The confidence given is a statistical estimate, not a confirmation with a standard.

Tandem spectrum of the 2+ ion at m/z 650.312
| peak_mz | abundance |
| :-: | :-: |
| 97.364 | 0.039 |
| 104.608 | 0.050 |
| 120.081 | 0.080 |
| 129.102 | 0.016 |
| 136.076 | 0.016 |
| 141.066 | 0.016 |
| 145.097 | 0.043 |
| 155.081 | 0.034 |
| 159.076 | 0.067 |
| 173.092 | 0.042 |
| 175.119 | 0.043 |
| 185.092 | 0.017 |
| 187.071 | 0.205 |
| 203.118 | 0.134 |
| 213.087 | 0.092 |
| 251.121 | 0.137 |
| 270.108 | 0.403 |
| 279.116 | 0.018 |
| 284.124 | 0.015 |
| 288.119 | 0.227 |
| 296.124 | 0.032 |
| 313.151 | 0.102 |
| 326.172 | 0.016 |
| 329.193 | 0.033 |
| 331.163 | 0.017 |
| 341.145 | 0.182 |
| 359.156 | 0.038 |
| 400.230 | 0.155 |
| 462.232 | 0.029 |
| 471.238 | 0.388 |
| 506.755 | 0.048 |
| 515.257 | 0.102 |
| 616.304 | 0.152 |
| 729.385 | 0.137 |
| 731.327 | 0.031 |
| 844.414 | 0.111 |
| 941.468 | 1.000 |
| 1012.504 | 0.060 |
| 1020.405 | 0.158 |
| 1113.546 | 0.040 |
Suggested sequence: GETAPDLTDAGPR [99%]
Elemental formula: C53H86N16O22
Explained intensity: 82%
Protein: Amidase (Pden_2671, A1B5G4)
Location: 232-244
Taxon: Paracoccus denitrificans
Precursor neutral mass: 1298.609 Da
Labelled peaks: 175.119 = y1, 329.193 = y3, 400.230 = y4, 515.257 = y5, 616.304 = y6, 729.385 = y7, 844.414 = y8, 941.468 = y9, 471.238 = y9^2, 1012.504 = y10, 506.755 = y10^2, 1113.546 = y11, 187.071 = b2, 288.119 = b3, 359.156 = b4, 462.232 = y9-18^2, 270.108 = b3-18, 341.145 = b4-18, 159.076 = a2, 331.163 = a4, 145.097 = TA-28 internal, 155.081 = GP internal, 173.092 = TA internal, 185.092 = PD-28 internal, 213.087 = PD internal, 284.124 = APD internal, 326.172 = PDL internal

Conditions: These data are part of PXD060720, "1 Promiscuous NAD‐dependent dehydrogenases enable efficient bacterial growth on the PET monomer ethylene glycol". Derived from Paracoccus denitrificans SD1. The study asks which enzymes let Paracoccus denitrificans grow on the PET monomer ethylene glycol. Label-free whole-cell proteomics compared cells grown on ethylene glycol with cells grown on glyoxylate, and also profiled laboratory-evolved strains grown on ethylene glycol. Sample details: material: cells. The enzyme used for digestion was trypsin. The instrument in this experiment was Orbitrap Exploris 480; ions were fragmented by HCD.